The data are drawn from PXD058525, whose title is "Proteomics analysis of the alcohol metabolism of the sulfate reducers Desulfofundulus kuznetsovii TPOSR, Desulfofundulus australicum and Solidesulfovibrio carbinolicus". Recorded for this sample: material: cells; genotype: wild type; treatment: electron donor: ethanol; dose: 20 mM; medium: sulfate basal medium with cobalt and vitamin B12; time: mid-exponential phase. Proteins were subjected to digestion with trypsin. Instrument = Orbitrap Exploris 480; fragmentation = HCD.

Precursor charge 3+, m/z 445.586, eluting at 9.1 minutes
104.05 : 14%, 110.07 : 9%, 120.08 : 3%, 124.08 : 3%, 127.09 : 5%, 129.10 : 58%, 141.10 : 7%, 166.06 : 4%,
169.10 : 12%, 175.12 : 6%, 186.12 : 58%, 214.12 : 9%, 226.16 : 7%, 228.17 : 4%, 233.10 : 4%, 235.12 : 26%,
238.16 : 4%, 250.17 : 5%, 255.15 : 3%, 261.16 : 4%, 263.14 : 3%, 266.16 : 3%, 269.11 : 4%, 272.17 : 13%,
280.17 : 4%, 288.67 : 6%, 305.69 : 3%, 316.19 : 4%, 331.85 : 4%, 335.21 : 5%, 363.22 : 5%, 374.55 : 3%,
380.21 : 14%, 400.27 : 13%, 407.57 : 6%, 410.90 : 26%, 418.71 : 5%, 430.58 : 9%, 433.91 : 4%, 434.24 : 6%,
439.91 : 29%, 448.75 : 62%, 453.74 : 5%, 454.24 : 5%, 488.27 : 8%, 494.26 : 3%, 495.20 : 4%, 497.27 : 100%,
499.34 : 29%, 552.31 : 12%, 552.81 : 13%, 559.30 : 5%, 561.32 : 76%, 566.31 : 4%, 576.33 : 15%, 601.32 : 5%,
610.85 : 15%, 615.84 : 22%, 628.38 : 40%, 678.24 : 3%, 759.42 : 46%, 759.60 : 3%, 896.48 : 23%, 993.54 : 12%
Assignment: NVKPHMEVKPR
Chance of being right: 99%
Mods: none
Monoisotopic mass: 1333.7289 Da
Matched intensity: 76%
Backbone bonds with an ion: 10 of 10
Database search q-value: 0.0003
Source protein: Small ribosomal subunit protein uS7 (rpsG, A0A4P6HMJ3)
Residues: 68-78
Termini: one end was not made by the enzyme
Annotated peaks:
104.05 : 14% = immonium M, 110.07 : 9% = immonium H, 120.08 : 3% = unknown, 124.08 : 3% = unknown, 127.09 : 5% = unknown, 129.10 : 58% = unknown, 141.10 : 7% = unknown, 166.06 : 4% = unknown,
169.10 : 12% = unknown, 175.12 : 6% = y1, 186.12 : 58% = a2, 214.12 : 9% = b2, 226.16 : 7% = internal KP, 228.17 : 4% = internal VK, 233.10 : 4% = unknown, 235.12 : 26% = internal PH,
238.16 : 4% = unknown, 250.17 : 5% = y4^2, 255.15 : 3% = y2-NH3, 261.16 : 4% = unknown, 263.14 : 3% = unknown, 266.16 : 3% = unknown, 269.11 : 4% = internal HM, 272.17 : 13% = y2,
280.17 : 4% = unknown, 288.67 : 6% = b5^2, 305.69 : 3% = y5-H2O^2, 316.19 : 4% = unknown, 331.85 : 4% = y8^3, 335.21 : 5% = unknown, 363.22 : 5% = internal KPH, 374.55 : 3% = y9^3,
380.21 : 14% = y6^2, 400.27 : 13% = y3, 407.57 : 6% = y10^3, 410.90 : 26% = unknown, 418.71 : 5% = b7^2, 430.58 : 9% = unknown, 433.91 : 4% = unknown, 434.24 : 6% = unknown,
439.91 : 29% = precursor-NH3^3, 448.75 : 62% = y7^2, 453.74 : 5% = unknown, 454.24 : 5% = unknown, 488.27 : 8% = y8-H2O^2, 494.26 : 3% = unknown, 495.20 : 4% = internal PHME, 497.27 : 100% = y8^2,
499.34 : 29% = y4, 552.31 : 12% = y9-H2O^2, 552.81 : 13% = y9-NH3^2, 559.30 : 5% = b5-NH3, 561.32 : 76% = y9^2, 566.31 : 4% = unknown, 576.33 : 15% = b5, 601.32 : 5% = unknown,
610.85 : 15% = y10^2, 615.84 : 22% = unknown, 628.38 : 40% = y5, 678.24 : 3% = unknown, 759.42 : 46% = y6, 759.60 : 3% = unknown, 896.48 : 23% = y7, 993.54 : 12% = y8